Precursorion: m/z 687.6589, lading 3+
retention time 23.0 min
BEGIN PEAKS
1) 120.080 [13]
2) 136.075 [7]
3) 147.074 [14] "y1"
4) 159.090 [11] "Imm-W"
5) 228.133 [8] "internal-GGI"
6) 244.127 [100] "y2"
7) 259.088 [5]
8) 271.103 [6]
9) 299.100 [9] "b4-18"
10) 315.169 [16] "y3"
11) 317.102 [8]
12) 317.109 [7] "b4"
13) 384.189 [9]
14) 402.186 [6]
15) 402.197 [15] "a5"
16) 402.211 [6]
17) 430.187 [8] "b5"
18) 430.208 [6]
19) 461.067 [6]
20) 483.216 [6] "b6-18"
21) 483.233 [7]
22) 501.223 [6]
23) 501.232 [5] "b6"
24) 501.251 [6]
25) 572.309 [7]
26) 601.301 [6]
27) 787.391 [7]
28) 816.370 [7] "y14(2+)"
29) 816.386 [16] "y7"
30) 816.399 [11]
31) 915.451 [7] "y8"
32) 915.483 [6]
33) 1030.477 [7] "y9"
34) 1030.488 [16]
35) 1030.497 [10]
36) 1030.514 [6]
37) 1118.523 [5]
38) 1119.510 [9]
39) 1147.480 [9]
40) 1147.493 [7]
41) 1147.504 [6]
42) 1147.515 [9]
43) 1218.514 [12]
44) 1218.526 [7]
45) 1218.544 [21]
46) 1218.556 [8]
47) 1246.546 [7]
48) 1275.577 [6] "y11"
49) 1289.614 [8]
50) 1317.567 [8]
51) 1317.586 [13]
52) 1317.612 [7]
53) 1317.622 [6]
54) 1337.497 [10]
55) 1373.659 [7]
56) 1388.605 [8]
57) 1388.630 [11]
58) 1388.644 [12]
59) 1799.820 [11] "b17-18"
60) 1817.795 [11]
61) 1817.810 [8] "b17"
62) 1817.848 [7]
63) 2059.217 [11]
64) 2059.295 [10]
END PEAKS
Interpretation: SDGGIAVWNMDVSREEAPQ - confident, 99%
Formula: C86H133N25O32S; Theoretical neutral mass: 2059.9269 Da; Precursor error: +13.5 ppm; Backbone bonds with an ion: 10 of 18; Protein match: WD repeat and FYVE domain-containing protein 1 (WDFY1, Q8IWB7); Residues: 262-280; Measured neutral mass: 2059.955 Da

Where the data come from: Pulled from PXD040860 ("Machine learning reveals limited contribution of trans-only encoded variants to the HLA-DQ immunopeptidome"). The sample was sourced from Homo sapiens. The sample: run type: fraction series; strain: IHW09061; material: HLA-homozygous B lymphoblastoid cells; medium: RPMI with 15% fetal bovine serum and sodium pyruvate; extract: HLA-DQ-bound peptides (SPVL3 antibody affinity eluate); fraction: RP-HPLC fraction 22. The workflow contained no protease digestion step. The mass spectrometer used for acquisition was TripleTOF 5600.